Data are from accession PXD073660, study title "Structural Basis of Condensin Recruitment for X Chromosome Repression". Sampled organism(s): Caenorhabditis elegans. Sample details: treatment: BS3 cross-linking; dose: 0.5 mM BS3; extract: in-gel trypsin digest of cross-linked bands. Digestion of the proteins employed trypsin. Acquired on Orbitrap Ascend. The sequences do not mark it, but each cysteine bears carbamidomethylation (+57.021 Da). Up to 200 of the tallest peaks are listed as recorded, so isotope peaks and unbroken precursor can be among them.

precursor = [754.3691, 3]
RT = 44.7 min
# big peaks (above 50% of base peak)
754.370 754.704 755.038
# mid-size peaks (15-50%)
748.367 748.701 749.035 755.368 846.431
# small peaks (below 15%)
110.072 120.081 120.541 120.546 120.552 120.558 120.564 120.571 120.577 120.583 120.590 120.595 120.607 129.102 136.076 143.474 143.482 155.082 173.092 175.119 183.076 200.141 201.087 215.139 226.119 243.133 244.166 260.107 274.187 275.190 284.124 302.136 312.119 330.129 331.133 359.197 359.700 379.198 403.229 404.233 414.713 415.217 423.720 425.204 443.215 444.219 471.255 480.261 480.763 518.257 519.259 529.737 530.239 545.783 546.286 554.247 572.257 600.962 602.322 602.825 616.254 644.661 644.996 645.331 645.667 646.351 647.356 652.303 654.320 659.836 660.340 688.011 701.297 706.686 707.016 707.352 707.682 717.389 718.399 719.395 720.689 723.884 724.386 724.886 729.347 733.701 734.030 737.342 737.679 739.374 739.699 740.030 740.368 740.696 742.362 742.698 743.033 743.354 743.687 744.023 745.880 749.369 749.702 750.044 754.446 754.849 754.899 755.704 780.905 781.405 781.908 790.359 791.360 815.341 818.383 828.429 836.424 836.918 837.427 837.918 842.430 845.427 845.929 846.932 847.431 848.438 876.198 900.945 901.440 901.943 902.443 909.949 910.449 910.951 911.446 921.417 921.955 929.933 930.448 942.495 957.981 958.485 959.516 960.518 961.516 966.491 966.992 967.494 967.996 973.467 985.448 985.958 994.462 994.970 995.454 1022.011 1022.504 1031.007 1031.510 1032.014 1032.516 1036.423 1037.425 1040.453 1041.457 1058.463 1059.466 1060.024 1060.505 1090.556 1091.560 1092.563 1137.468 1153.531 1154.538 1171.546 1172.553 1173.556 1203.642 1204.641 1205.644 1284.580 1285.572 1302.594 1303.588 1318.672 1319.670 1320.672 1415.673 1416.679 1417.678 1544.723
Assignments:
y1 +R: 175.12
y2 +V: 274.19
y3 +E: 403.23
y4 +D: 518.26
y5 +K: 646.35
y6 +A: 717.39
y6^2: 359.20
y7 +E: 846.43
y7^2: 423.72
y8 +L: 959.52
y8^2: 480.26
y9 +M: 1090.56
y9^2: 545.78
y10 +I: 1203.64
y10^2: 602.32
y11 +D: 1318.67
y11^2: 659.84
y12^2 +K: 723.88
y13^2 +N: 780.91
y14^2 +E: 845.43
y15^2 +E: 909.95
y16^2 +L: 966.49
y16^3: 644.66
y17^2 +E: 1031.01
y18^3 +G: 706.69
b2 +(+42.01)-TG: 201.09
b3 +E: 330.13
b4 +L: 443.22
b5 +E: 572.26
b6 +E: 701.30
b7 +N: 815.34
b9 +KD: 1058.46
b9^2: 529.74
b10 +I: 1171.55
b11 +M: 1302.59
b12 +L: 1415.67
b13 +E: 1544.72
b16^2 +AKD: 929.93
b17^2 +E: 994.46
y7-H2O: 828.43
y7-H2O^2: 414.71
y8-NH3: 942.50
y8-H2O^2: 471.26
y14-H2O^2: 836.42
y15-H2O^2: 900.95
y16-NH3^2: 957.98
y17-H2O^2: 1022.01
y17-NH3^2: 1022.50
b2-H2O: 183.08
b3-H2O: 312.12
b4-H2O: 425.20
b5-H2O: 554.25
b9-H2O: 1040.45
b10-H2O: 1153.53
b11-H2O: 1284.58
b17-H2O^2: 985.45
a2: 173.09
a3: 302.14
a4: 415.22
prec-H2O^3: 748.37
prec^3: 754.37
int(AK): 200.14
int(EL-CO): 215.14
int(EL): 243.13
y2 M+1: 275.19
b3 M+1: 331.13
y6^2 M+1: 359.70
y3 M+1: 404.23
b4 M+1: 444.22
y8^2 M+1: 480.76
y4 M+1: 519.26
b9^2 M+1: 530.24
y9^2 M+1: 546.29
y10^2 M+1: 602.83
y16^3 M+1: 645.00
y16^3 M+2: 645.33
y16^3 M+3: 645.67
y5 M+1: 647.36
y11^2 M+1: 660.34
y18^3 M+1: 707.02
y18^3 M+2: 707.35
y18^3 M+3: 707.68
y12^2 M+1: 724.39
y12^2 M+2: 724.89
prec-H2O^3 M+1: 748.70
prec-H2O^3 M+2: 749.04
prec-H2O^3 M+3: 749.37
prec^3 M+1: 754.70
prec^3 M+2: 755.04
prec^3 M+3: 755.37
y13^2 M+1: 781.41
y13^2 M+2: 781.91
y14-H2O^2 M+1: 836.92
y14-H2O^2 M+2: 837.43
y14^2 M+1: 845.93
y7 M+1: 847.43
y7 M+2: 848.44
y15-H2O^2 M+1: 901.44
y15-H2O^2 M+2: 901.94
y15-H2O^2 M+3: 902.44
y15^2 M+1: 910.45
y15^2 M+2: 910.95
y15^2 M+3: 911.45
y16-NH3^2 M+1: 958.49
y8 M+1: 960.52
y8 M+2: 961.52
y16^2 M+1: 966.99
y16^2 M+2: 967.49
y16^2 M+3: 968.00
b17-H2O^2 M+1: 985.96
b17^2 M+1: 994.97
y17^2 M+1: 1031.51
y17^2 M+2: 1032.01
y17^2 M+3: 1032.52
b9-H2O M+1: 1041.46
b9 M+1: 1059.47
y9 M+1: 1091.56
y9 M+2: 1092.56
b10-H2O M+1: 1154.54
b10 M+1: 1172.55
b10 M+2: 1173.56
y10 M+1: 1204.64
y10 M+2: 1205.64
b11 M+1: 1303.59
y11 M+1: 1319.67
y11 M+2: 1320.67
b12 M+1: 1416.68
b12 M+2: 1417.68
Candidate peptides:
1. (+42.01)-TGELEENKDIMLEAKDEVR, 75%
Precursor neutral mass: 2260.085 Da